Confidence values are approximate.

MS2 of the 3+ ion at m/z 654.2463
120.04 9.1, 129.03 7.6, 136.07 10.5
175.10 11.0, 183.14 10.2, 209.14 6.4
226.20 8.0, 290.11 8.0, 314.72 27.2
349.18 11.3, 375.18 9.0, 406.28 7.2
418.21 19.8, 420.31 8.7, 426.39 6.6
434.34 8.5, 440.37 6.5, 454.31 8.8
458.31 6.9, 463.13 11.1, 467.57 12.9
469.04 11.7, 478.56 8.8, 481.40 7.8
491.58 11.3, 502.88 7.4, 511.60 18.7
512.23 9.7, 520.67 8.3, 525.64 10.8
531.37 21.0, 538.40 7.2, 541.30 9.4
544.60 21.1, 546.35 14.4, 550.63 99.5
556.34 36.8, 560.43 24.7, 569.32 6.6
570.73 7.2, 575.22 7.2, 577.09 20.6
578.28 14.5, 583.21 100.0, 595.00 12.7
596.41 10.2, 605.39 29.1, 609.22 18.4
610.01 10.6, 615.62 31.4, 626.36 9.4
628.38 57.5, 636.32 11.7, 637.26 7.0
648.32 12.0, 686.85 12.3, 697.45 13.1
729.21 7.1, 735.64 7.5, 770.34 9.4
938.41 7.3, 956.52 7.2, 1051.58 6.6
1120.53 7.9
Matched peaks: 175.10 y1; 290.11 y2; 418.21 y3; 531.37 y4; 628.38 y5; 314.72 y5++; 538.40 y8++; 226.20 b2; 577.09 b5; 583.21 b10++; 697.45 y6-H3PO4; 209.14 b2-NH3; 375.18 b3-H2O; 478.56 b9-H3PO4++; 648.32 precursor-H2O+++
Sequences that fit:
* QPS(ph)PSHDGS(ph)LS(ph)PLQDR - likely
* QPS(ph)PS(ph)HDGSLS(ph)PLQDR - unlikely
Same sequence; the site is what is uncertain.
Protein's organism: Homo sapiens
Observed mass: 1959.717 Da

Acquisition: Organism of origin: Homo sapiens. The sample: material: fresh frozen brain tissue; clinical group: glioblastoma multiforme. MS/MS acquired on Orbitrap Fusion Lumos. Fragment tolerance: 0.5 m/z.